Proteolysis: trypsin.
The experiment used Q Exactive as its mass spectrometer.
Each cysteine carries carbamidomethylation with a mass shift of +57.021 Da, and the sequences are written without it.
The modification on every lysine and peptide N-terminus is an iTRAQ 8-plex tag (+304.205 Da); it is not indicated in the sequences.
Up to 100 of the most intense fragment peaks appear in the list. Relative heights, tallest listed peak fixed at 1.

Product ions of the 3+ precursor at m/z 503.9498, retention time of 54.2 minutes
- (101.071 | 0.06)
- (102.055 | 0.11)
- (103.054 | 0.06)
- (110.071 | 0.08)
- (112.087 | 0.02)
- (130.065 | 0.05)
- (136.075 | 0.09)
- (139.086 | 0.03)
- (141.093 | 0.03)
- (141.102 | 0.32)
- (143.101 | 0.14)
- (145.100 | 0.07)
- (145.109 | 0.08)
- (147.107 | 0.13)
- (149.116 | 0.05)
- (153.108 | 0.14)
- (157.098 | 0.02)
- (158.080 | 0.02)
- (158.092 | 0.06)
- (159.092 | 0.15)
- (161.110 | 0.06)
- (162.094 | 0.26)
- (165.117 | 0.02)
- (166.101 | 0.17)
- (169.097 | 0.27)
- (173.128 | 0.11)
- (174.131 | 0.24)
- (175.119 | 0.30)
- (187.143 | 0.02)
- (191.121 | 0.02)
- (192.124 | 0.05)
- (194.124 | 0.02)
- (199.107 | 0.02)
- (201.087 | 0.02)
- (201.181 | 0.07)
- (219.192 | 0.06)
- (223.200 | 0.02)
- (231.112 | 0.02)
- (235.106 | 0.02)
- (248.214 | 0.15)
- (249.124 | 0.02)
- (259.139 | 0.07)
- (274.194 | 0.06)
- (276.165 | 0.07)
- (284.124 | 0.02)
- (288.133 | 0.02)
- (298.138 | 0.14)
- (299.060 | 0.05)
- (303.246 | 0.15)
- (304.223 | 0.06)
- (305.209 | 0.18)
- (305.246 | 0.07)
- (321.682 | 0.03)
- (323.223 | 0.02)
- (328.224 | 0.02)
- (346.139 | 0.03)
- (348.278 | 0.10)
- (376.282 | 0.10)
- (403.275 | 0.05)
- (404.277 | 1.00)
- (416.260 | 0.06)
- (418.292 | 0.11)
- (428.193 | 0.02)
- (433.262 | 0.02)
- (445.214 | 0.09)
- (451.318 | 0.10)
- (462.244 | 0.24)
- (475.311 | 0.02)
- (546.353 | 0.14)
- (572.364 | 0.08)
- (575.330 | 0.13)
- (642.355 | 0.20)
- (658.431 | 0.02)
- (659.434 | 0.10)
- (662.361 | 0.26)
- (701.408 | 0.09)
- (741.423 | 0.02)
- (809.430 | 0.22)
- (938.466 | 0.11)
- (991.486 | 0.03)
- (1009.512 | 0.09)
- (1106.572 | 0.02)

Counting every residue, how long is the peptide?
The peptide has 10 residues.

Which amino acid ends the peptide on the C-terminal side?
R (arginine).

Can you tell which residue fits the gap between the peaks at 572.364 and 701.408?
They sit 129.044 apart, and that matches glutamate (E) (residue mass 129.043).

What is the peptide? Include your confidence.
VPAEFSIWTR (0.99)

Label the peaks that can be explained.
102.055: imm(E); 112.087: imm(R-NH3); 158.092: y1-NH3; 159.092: imm(W); 175.119: y1; 259.139: y2-NH3; 276.165: y2; 298.138: internal PAE; 305.209: intact tag; 376.282: a1; 404.277: b1; 445.214: y3-NH3; 462.244: y3; 572.364: b3; 575.330: y4; 662.361: y5; 701.408: b4; 809.430: y6; 938.466: y7; 991.486: y8-H2O; 1009.512: y8; 1106.572: y9

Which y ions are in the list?
y1, y2, y3, y4, y5, y6, y7, y8 and y9.

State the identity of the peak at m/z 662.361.
m/z: 662.361 | Ion: y5 | Description: the last 5 residues (SIWTR), charge 1+

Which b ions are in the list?
b1, b3 and b4.

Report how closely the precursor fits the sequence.
Expected m/z 503.9504; deviation -1.2 ppm.